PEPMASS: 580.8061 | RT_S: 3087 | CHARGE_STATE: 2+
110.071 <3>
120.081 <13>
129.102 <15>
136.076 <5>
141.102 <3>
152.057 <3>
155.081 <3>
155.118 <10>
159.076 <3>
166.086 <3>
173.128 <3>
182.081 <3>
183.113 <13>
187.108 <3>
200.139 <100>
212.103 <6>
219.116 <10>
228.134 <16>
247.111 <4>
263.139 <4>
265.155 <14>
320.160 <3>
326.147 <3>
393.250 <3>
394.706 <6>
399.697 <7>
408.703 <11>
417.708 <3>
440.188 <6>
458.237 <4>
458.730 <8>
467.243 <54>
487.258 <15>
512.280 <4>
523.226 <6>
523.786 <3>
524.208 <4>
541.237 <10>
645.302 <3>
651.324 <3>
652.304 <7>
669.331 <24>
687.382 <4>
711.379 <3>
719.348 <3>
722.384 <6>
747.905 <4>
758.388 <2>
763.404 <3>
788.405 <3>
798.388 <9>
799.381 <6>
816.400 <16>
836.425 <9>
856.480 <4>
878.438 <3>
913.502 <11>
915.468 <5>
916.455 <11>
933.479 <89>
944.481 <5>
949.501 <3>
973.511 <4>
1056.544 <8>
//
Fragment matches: y2 +FV at 265.155, y3 +K at 393.250, y6 +NNT at 722.384, y7 +N at 836.425, y8 +P at 933.479, y8 2+ at 467.243, y9 2+ +L at 523.786, b2 +NL at 228.134, y8-H2O at 915.468, y8-NH3 at 916.455, y8-H2O 2+ at 458.237, y8-NH3 2+ at 458.730, a2 at 200.139, internal PN at 212.103, internal PNN at 326.147, internal PNNN at 440.188, internal PNNNT at 541.237, internal PNNNTK at 669.331, imm(F) at 120.081
Matches:
#1 NLPNNNTKFV | 0.99
Theoretical neutral mass: 1159.5986 Da
Share of listed intensity explained: 61%
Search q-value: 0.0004
Species: Homo sapiens
Order not fixed by the main ion series: N5-T7, F9-V10

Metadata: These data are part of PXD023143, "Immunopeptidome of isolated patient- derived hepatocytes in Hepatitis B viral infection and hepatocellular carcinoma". The sample was sourced from Homo sapiens. Sample details: extract: HLA-I bound peptides (immunoprecipitation). Keep in mind that nobody digested this sample with a protease before measuring it. Data were collected with HCD fragmentation on Orbitrap Fusion Lumos.